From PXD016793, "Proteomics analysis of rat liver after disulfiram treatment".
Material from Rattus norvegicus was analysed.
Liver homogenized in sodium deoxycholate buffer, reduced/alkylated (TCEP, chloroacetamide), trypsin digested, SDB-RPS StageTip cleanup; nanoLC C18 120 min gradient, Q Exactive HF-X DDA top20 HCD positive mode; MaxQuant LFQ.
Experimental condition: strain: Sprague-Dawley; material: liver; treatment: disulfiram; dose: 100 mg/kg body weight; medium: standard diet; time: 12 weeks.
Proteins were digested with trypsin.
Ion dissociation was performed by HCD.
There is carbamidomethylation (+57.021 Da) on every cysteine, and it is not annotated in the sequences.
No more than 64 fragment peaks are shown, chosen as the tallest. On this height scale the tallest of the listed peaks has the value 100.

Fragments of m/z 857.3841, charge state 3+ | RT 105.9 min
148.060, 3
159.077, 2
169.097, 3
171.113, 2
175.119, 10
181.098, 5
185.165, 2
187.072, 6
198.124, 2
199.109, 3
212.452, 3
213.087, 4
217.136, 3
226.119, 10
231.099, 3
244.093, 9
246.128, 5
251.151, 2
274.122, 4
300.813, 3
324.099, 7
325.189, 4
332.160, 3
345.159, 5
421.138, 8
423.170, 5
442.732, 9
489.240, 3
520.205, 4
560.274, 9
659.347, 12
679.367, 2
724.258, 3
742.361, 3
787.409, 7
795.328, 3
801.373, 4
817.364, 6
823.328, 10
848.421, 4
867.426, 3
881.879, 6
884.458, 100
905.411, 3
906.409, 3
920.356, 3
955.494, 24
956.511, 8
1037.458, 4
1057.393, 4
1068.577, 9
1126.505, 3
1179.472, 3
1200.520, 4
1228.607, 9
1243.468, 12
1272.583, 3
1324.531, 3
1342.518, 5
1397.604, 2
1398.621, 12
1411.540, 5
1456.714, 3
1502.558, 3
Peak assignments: y1 +R (175.119), y4 +NAE (489.240), y5 +A (560.274), y6 +V (659.347), y7 +Q (787.409), y8 +P (884.458), y8^2 (442.732), y9 +A (955.494), y10 +L (1068.577), y11 +C (1228.607), b2 +YC (324.099), b3 +V (423.170), b6 +GDE (724.258), b7 +V (823.328), b9 +SM[+15.9949] (1057.393), b11 +AD (1243.468), b12 +V (1342.518), b13 +C (1502.558), y8-NH3 (867.426), y19-NH3^2 (1037.458), a7 (795.328), AD-CO internal (159.077), AP internal (169.097), VA internal (171.113), AD internal (187.072), PQ-CO internal (198.124), PQ internal (226.119), CL-CO internal (246.128), CL internal (274.122), PQV internal (325.189), CLA internal (345.159), SM[+15.9949]AD internal (421.138)
Leading candidate: YCVGDEVSM[+15.9949]ADVCLAPQVANAER 99%
Elemental formula: C105H168N30O39S3
Mass error: +2.2 ppm
Cleavages seen: 15 of 22
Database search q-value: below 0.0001
From protein: Maleylacetoacetate isomerase (Gstz1, P57113)
Neutral mass: 2569.130 Da
Stretches of unproven order: Y1-C2, G4-E6, S8-M9, A10-D11, N20-E22